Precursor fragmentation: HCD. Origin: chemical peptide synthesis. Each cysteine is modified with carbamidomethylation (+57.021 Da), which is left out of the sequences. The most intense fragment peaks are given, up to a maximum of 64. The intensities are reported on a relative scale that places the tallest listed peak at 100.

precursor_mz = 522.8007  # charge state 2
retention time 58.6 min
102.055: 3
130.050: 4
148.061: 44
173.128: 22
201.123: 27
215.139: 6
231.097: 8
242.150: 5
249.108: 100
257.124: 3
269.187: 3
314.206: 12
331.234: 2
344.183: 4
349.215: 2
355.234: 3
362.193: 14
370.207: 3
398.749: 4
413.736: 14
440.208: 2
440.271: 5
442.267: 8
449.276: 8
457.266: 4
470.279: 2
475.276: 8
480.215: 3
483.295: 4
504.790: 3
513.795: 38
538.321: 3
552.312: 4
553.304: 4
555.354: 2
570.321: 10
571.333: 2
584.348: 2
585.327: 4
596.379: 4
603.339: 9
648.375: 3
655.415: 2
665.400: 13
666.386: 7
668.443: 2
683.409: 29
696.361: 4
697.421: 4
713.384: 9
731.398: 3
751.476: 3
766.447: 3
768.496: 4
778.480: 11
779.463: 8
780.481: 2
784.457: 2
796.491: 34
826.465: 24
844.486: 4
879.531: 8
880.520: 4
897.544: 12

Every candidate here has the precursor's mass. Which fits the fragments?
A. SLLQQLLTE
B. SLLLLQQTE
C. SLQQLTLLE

Answer: A, SLLQQLLTE. Per candidate, the matched b and y ions number 14 for A, 9 for B and 7 for C.

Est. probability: 0.99
Ion assignments:
| m/z | ion |
|---|---|
| 148.06 | y1 |
| 249.11 | y2 |
| 362.19 | y3 |
| 475.28 | y4 |
| 603.34 | y5 |
| 731.40 | y6 |
| 844.49 | y7 |
| 201.12 | b2 |
| 314.21 | b3 |
| 442.27 | b4 |
| 570.32 | b5 |
| 683.41 | b6 |
| 796.49 | b7 |
| 897.54 | b8 |
| 130.05 | y1-H2O |
| 231.10 | y2-H2O |
| 344.18 | y3-H2O |
| 457.27 | y4-H2O |
| 585.33 | y5-H2O |
| 713.38 | y6-H2O |
| 826.47 | y7-H2O |
| 552.31 | b5-H2O |
| 553.30 | b5-NH3 |
| 665.40 | b6-H2O |
| 666.39 | b6-NH3 |
| 778.48 | b7-H2O |
| 779.46 | b7-NH3 |
| 879.53 | b8-H2O |
| 880.52 | b8-NH3 |
| 173.13 | a2 |
| 655.42 | a6 |
| 768.50 | a7 |
| 513.80 | parent-H2O^2 |
| 215.14 | int(LT) |
| 242.15 | int(LQ) |
| 257.12 | int(QQ) |
| 355.23 | int(LLQ) |
| 370.21 | int(LQQ) |
| 483.30 | int(LLQQ) |
| 102.06 | imm. E |